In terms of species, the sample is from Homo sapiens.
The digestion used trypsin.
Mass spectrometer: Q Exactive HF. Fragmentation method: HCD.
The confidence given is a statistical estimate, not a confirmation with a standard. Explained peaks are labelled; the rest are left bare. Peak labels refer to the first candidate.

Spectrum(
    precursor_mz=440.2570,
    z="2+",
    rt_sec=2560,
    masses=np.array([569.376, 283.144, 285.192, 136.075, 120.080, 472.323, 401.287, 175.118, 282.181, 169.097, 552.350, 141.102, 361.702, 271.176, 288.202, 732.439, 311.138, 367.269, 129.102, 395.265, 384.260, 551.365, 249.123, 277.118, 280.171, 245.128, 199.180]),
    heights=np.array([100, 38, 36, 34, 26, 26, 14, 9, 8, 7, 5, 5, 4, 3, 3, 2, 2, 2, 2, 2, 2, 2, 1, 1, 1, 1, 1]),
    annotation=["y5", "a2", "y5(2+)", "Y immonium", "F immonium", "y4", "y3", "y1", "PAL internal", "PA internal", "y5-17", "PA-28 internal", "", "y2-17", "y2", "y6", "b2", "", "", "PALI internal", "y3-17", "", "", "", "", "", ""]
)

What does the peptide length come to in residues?
It has 7 residues.

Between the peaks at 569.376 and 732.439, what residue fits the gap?
Difference 163.063, in line with tyrosine (Y) (residue mass 163.063).

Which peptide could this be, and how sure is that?
FYPALIR, confident

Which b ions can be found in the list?
b2.

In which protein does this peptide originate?
Nucleoside diphosphate kinase, mitochondrial (NME4, O00746), residues 93 to 99.

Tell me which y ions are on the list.
y1, y2, y3, y4, y5 and y6.